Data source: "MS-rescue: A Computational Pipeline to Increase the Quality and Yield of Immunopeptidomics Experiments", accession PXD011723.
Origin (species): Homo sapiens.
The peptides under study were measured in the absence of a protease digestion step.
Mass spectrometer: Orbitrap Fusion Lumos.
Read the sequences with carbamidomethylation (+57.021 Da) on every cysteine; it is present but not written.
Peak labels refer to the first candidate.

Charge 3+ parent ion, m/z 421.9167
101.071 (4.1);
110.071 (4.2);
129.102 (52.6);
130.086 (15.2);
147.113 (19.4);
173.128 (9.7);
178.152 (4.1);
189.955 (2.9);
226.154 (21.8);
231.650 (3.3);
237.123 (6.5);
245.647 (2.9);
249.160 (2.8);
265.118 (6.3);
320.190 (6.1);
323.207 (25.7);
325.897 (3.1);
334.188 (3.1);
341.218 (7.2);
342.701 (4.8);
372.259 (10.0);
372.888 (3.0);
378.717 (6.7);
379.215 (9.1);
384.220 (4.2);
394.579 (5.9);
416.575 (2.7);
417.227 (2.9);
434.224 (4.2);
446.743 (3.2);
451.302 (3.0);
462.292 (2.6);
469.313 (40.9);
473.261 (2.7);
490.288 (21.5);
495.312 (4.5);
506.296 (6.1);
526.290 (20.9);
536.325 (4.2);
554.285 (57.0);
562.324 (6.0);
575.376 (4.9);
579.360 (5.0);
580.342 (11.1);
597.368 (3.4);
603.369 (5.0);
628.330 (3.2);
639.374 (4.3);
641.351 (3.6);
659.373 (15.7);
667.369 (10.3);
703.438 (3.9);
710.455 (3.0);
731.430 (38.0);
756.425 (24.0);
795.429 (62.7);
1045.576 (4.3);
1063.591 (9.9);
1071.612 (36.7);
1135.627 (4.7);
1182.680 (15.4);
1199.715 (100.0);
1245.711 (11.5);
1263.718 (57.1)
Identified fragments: 147.113: y_1 +K, 372.259: y_3 +PK, 469.313: y_4 +P, 597.368: y_5 +Q, 710.455: y_6 +I, 417.227: b_3 +RLM[Oxidation], 554.285: b_4 +H, 667.369: b_5 +I, 334.188: b_5^2, 795.429: b_6 +Q, 446.743: b_7^2 +P, 129.102: y_1-18, 130.086: y_1-17, 451.302: y_4-18, 580.342: y_5-17, 490.288: b_4-64, 603.369: b_5-64, 731.430: b_6-64, 526.290: a_4, 639.374: a_5, 323.207: internal PPK, 101.071: immonium Q, 110.071: immonium H
Top hit: RLM[Oxidation]HIQPPKK
Probability correct: 0.99
Modifications: oxidation on M3 | Molecular formula: C56H98N18O13S | Backbone bonds with an ion: 6 of 9 | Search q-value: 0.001 | From protein: Mediator of RNA polymerase II transcription subunit 19 (MED19, A0JLT2) | Organism: Homo sapiens | Neutral mass: 1262.728 Da | Residues whose order the peaks leave open: R1-M3, P8-K9
Likely interfering peptide: KTYIPPKGETK/3 at m/z 421.24, with 434.224: y_4, 506.296: b_4, 659.373: y_6, 756.425: y_7